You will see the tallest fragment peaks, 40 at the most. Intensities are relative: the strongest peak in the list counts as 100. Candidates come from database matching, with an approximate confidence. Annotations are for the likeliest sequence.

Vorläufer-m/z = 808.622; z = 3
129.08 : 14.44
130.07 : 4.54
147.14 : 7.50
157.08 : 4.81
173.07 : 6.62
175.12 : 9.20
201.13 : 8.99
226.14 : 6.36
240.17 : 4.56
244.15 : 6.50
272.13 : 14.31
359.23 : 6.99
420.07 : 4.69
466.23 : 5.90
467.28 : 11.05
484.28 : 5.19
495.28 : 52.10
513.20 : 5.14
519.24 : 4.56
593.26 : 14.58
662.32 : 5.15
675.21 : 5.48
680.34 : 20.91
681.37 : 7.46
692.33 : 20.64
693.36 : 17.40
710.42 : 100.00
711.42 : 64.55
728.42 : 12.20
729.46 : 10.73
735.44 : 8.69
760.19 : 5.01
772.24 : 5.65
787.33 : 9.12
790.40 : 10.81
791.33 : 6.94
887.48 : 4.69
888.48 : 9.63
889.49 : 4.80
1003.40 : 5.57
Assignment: no reliable match
Neutral mass: 2422.844 Da

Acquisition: Taxonomy: Mus musculus. The instrument used was Orbitrap Fusion Lumos. Fragment m/z values are accurate only to about 0.5.